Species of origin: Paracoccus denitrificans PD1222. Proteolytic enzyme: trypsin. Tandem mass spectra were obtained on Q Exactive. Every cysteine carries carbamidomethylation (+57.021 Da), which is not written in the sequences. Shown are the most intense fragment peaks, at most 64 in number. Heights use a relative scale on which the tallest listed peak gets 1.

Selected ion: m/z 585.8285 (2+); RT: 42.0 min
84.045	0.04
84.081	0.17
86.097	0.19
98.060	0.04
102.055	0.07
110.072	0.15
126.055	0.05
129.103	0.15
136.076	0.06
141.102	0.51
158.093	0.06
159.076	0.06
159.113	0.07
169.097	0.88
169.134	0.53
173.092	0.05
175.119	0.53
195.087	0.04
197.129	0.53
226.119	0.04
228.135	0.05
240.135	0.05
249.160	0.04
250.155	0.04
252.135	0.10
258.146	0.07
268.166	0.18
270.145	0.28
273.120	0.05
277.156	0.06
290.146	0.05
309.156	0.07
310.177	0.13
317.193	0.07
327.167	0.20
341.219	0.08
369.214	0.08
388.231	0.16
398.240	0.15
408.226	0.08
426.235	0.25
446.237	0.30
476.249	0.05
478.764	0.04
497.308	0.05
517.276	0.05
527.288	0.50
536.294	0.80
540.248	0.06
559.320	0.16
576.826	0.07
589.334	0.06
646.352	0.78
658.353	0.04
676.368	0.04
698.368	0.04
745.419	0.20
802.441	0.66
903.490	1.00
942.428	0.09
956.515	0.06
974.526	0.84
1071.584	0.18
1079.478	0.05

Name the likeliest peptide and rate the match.
VPATGVSIGVDR, probability 99%

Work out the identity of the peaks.
903.490 → y9
169.097 → int PA
974.526 → y10
536.294 → y11^2+
646.352 → y6
802.441 → y8
169.134 → a2
175.119 → y1
197.129 → b2
141.102 → int PA-28
527.288 → y11-18^2+
446.237 → y4
270.145 → int PAT
426.235 → b5
327.167 → int PATG
745.419 → y7
86.097 → imm L/I
1071.584 → y11
268.166 → b3
559.320 → y5
398.240 → a5
252.135 → int PAT-18
341.219 → a4
369.214 → b4
408.226 → b5-18
258.146 → int TGV
576.826 → p-18^2+
158.093 → y1-17
956.515 → y10-18
159.076 → int TG
173.092 → int AT
240.135 → int TGV-18
290.146 → y2
273.120 → y2-17
478.764 → y10-18^2+
250.155 → b3-18

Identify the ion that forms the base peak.
m/z 903.490 represents y9, namely the last 9 residues (TGVSIGVDR), charge 1+.

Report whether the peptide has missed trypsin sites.
No.

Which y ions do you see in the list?
y1, y2, y4, y5, y6, y7, y8, y9, y10 and y11.

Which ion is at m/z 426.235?
That's b5 at m/z 426.235, in other words the first 5 residues (VPATG), charge 1+.